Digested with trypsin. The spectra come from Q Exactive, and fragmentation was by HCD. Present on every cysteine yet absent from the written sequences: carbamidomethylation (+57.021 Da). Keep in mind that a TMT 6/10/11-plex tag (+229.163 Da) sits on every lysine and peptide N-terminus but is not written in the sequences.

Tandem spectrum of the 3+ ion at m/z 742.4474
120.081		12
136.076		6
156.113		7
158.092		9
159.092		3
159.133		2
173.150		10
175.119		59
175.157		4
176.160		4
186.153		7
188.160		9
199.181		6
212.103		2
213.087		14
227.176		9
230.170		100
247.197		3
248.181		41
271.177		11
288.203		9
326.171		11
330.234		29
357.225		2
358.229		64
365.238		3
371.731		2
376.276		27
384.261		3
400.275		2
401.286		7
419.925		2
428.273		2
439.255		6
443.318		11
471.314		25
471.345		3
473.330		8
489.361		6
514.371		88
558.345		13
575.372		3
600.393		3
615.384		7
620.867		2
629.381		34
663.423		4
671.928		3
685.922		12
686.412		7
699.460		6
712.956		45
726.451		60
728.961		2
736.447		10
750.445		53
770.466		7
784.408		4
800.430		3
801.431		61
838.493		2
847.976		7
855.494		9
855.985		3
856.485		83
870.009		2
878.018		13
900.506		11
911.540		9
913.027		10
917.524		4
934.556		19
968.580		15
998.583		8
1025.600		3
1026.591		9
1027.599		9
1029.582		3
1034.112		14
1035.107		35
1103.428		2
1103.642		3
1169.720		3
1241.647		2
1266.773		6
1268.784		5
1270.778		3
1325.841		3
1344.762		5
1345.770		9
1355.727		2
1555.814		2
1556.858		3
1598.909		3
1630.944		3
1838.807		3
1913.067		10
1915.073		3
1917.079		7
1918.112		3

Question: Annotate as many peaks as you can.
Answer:
175.119 → y1+ +R
288.203 → y2+ +L
401.286 → y3+ +L
514.371 → y4+ +I
726.451 → y6+ +PD
855.494 → y7+ +E
968.580 → y8+ +L
1325.841 → y9+ +K
663.423 → y9++
712.956 → y10++ +V
770.466 → y11++ +D
878.018 → y13++ +SQ
934.556 → y14++ +I
358.229 → b1+ +Q
471.314 → b2+ +I
558.345 → b3+ +S
801.431 → b5+ +QD
900.506 → b6+ +V
629.381 → b7++ +K
685.922 → b8++ +L
750.445 → b9++ +E
856.485 → b11++ +PD
913.027 → b12++ +I
158.092 → y1-NH3+
271.177 → y2-NH3+
384.261 → y3-NH3+
784.408 → b5-NH3+
620.867 → b7-NH3++
847.976 → b11-NH3++
330.234 → a1+
443.318 → a2+
736.447 → parent-H2O+++
199.181 → internal IL-CO
213.087 → internal PD
227.176 → internal IL
326.171 → internal PDI
439.255 → internal PDIL
600.393 → internal KLE
699.460 → internal VKLE
230.170 → tag ion

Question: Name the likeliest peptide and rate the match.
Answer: QISQDVKLEPDILLR
Posterior probability: 0.99

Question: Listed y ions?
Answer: y1, y2, y3, y4, y6, y7, y8, y9, y10, y11, y13 and y14.

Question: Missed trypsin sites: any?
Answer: The sequence shows 1: after K7.